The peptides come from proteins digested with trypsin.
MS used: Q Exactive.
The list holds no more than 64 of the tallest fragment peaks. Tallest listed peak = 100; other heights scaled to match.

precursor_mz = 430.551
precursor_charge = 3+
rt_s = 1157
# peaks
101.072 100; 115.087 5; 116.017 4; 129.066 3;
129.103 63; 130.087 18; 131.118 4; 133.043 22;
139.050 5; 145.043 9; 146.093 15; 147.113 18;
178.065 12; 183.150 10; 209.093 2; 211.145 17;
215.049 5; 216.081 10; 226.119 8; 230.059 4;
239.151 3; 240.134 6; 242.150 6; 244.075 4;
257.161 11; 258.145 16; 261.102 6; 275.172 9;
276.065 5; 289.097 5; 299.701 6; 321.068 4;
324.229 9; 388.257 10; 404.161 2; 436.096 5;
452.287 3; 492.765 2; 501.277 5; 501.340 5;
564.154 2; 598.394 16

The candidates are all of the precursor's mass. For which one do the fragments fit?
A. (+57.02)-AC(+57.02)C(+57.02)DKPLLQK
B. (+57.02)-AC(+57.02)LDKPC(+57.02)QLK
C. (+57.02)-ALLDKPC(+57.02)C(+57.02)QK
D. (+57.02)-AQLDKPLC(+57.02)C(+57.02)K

A: (+57.02)-AC(+57.02)C(+57.02)DKPLLQK.

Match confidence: 0.90
Identified fragments: 101.072 [a1] | 129.066 [b1] | 129.103 [y1-H2O] | 130.087 [y1-NH3] | 133.043 [imm. C(cam)] | 147.113 [y1] | 183.150 [int. PL-CO] | 211.145 [int. PL] | 242.150 [int. LQ] | 257.161 [y2-H2O] | 258.145 [y2-NH3] | 261.102 [a2] | 275.172 [y2] | 276.065 [int. C(+57.02)D] | 289.097 [b2] | 299.701 [y5++] | 321.068 [int. C(+57.02)C(+57.02)] | 324.229 [int. PLL] | 388.257 [y3] | 404.161 [int. C(+57.02)DK] | 436.096 [int. C(+57.02)C(+57.02)D] | 452.287 [int. PLLQ] | 492.765 [y8-NH3++] | 501.277 [y8++] | 501.340 [y4] | 564.154 [b4] | 598.394 [y5]